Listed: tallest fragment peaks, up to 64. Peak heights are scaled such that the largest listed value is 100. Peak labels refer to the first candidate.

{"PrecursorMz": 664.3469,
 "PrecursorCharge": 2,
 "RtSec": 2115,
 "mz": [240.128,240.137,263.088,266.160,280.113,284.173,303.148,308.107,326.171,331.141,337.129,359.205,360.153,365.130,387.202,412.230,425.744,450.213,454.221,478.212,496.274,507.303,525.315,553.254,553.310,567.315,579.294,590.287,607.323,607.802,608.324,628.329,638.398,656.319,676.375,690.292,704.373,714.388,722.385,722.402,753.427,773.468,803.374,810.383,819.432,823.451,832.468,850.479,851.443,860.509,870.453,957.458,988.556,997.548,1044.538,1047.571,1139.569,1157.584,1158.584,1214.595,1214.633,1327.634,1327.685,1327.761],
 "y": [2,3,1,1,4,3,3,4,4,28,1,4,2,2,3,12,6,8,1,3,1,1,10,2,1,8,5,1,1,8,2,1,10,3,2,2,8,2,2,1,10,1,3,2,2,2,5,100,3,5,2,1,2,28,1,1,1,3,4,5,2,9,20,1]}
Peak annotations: y2 +HK at 284.173, y4 +GA at 412.230, y5 +I at 525.315, y6 +I at 638.398, y7 +D at 753.427, y8 +P at 850.479, y8(2+) at 425.744, y9 +F at 997.548, y10 +C[+57.0215] at 1157.584, y10(2+) at 579.294, y11 +G at 1214.595, y11(2+) at 607.802, b3 +LGC[+57.0215] at 331.141, b4 +F at 478.212, b6 +PD at 690.292, b7 +I at 803.374, y2-H2O at 266.160, y8-H2O at 832.468, y10-H2O at 1139.569, a3 at 303.148, prec at 1327.685, int(C[+57.0215]F-CO) at 280.113, int(C[+57.0215]F) at 308.107, int(PDI) at 326.171, int(FPD) at 360.153, int(GC[+57.0215]F) at 365.130, int(PDIIG) at 496.274, int(PDIIGA) at 567.315
Candidate: LGC[+57.0215]FPDIIGAHK - 99%
Molecular formula: C60H94N16O16S; Calculated monoisotopic mass: 1326.6754 Da; Error: +2.9 ppm; Explained intensity: 76%; Backbone bonds with an ion: 9 of 11; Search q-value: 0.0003; Measured neutral mass: 1326.679 Da; Residues whose order the peaks leave open: G9-A10, H11-K12

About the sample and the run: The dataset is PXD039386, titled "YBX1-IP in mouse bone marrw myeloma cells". The sample material stems from Mus musculus. Cell lysis, YBX1 immunoprecipitation, SDS-PAGE, in-gel reduction (DTT), alkylation (iodoacetamide) and trypsin digestion, peptide extraction with acetonitrile/formic acid; LC-MS/MS on Q Exactive HF. Conditions of this sample: material: bone marrow myeloma cells; treatment: immunoprecipitation with anti-YBX1 antibody; extract: YBX1 immunoprecipitate, in-gel trypsin digest. Proteolysis: trypsin. Recorded with CID fragmentation (instrument: Q Exactive HF).